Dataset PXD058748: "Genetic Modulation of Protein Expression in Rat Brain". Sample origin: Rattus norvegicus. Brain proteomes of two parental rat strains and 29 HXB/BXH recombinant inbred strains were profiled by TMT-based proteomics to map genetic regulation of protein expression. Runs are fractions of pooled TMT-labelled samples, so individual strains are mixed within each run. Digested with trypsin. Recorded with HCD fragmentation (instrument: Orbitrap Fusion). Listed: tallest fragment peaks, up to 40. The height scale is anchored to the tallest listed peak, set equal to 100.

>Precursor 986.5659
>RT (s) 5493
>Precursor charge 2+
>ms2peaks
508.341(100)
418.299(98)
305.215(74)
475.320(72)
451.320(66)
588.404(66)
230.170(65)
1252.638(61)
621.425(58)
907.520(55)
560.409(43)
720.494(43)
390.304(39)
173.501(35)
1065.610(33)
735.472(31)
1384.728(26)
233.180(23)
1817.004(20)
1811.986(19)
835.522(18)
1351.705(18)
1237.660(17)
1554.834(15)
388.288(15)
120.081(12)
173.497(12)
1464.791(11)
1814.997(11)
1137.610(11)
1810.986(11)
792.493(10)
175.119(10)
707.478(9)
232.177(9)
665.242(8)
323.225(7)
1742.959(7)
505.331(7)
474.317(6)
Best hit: [TMTpro]-LGIFGDTEDVLGK[TMTpro] (firm, 99%)
Calculated mass: 1971.1174 Da; Precursor mass error: -0.1 ppm; Matched intensity: 79%; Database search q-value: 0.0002; Source protein: Sarcoplasmic/endoplasmic reticulum calcium ATPase 3 (Atp2a3, P18596); Protein positions: 639-651; Protein's organism: Rattus norvegicus; Order taken from the database: T7-E8
Annotated peaks: 120.081 Imm-F, 305.215 intact tag, 390.304 a1+, 418.299 b1+, 451.320 y1+, 475.320 b2+, 508.341 y2+, 560.409 a3+, 588.404 b3+, 621.425 y3+, 707.478 a4+, 720.494 y4+, 735.472 b4+, 792.493 b5+, 835.522 y5+, 907.520 b6+, 1065.610 y7+, 1137.610 b8+, 1237.660 y9+, 1252.638 b9+, 1351.705 b10+, 1384.728 y10+, 1464.791 b11+, 1554.834 y12+